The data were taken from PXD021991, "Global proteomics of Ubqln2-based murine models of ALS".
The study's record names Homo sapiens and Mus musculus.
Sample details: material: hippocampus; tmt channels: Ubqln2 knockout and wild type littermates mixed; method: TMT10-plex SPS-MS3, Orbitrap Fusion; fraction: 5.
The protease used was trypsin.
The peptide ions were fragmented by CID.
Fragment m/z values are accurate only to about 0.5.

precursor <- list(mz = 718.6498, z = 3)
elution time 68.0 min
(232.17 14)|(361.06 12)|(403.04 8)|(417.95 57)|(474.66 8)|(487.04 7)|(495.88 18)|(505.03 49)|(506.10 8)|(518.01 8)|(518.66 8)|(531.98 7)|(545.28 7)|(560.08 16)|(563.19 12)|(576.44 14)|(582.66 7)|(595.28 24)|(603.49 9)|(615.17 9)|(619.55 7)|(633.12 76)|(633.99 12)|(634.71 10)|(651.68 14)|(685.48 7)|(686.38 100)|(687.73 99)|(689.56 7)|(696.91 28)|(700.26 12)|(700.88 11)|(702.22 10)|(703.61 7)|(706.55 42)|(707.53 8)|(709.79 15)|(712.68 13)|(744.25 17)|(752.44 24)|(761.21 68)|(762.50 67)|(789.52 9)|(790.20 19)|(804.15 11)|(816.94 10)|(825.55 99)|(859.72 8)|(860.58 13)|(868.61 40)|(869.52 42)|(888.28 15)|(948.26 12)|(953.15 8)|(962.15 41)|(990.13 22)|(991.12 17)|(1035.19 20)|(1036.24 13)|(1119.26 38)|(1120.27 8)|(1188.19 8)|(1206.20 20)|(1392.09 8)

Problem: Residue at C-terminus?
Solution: The residue is arginine (R).

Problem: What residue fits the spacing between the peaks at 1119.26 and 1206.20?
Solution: For a gap of 86.94, the match is serine (S), with residue mass 87.03.

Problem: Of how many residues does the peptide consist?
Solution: The peptide has 18 residues.

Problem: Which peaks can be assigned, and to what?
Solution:
825.55 → b13^2
687.73 → b10-18^2
633.12 → y7
761.21 → b11^2
417.95 → y4
505.03 → y5
962.15 → b16^2
868.61 → b14^2
1119.26 → b8
696.91 → b10^2
990.13 → b17^2 or b7
1206.20 → b9
1035.19 → y10
790.20 → b12^2
560.08 → b8^2
888.28 → b15-18^2
712.68 → p-18^3
1036.24 → y10 isotope
361.06 → y3
948.26 → y9
633.99 → y7 isotope
804.15 → b6
615.17 → b4-17 or y7-18
603.49 → b9^2
403.04 → a2
506.10 → y5 isotope
859.72 → b14-18^2
518.01 → y10^2
474.66 → y9^2
1120.27 → b8 isotope
487.04 → y5-18
582.66 → y11^2

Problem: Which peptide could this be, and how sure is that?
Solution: [TMT6plex]-NSNSDGWESWEGASGEGR 99%

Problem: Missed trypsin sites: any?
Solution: No, none.

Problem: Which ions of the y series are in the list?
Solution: y3, y4, y5, y7, y9, y10 and y11.